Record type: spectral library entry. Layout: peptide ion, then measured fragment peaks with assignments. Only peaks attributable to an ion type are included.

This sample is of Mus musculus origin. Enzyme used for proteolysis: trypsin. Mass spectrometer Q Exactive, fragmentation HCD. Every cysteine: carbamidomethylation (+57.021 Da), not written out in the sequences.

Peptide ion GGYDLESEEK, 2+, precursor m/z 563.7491
84.0449	8	immonium E-18
84.0813	20	immonium K-17
86.0971	23	immonium L/I
88.0397	5	immonium D
102.0554	16	immonium E
129.1024	18	y1-18
130.0868	9	y1-17
136.0758	100	immonium Y
147.1128	21	y1
251.1044	4	int(YD-28)
258.1452	8	y2-18
276.1561	6	y2
279.0973	8	int(YD)
387.1871	4	y3-18
393.1429	4	b4
492.2292	18	y4
603.2626	5	y5-18
621.2752	18	y5
734.3531	19	y6
849.3838	25	y7
Confidence in the match: 0.99

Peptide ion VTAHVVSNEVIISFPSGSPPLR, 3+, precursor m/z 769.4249
175.1189	9	y1
329.1453	9	int(PSGS)
405.7279	14	y8^2+
409.2208	4	b4
465.2797	3	y4-17
469.2405	13	b9^2+
482.3114	13	y4
508.2889	10	b5
518.7753	7	b10^2+
575.3160	6	b11^2+
607.3564	6	b6
626.3589	10	y6
713.3951	16	y7
808.4359	3	b8
810.4461	100	y8
937.4745	40	b9
957.5199	15	y9
1018.5297	3	b10-18
1036.5414	44	b10
1044.5482	21	y10
1149.6270	13	b11
1270.7174	3	y12
1331.7366	8	b13-18
Confidence in the match: 0.99

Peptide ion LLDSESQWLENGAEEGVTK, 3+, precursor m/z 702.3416
147.1124	10	y1
159.0916	100	immonium W
199.1807	45	a2
216.0970	8	int(SQ)
227.1760	13	b2
243.1335	17	int(LE)
248.1605	13	y2
342.2011	13	b3
404.2506	17	y4
533.2898	18	y5
644.3213	17	y6-18
662.3359	19	y6
733.3784	15	y7
773.3658	17	b7
790.3973	66	y8
904.4401	57	y9
959.4451	22	b8
1016.4590	44	y10-17
1033.4784	59	y10
1146.5547	15	y11
Confidence in the match: 0.99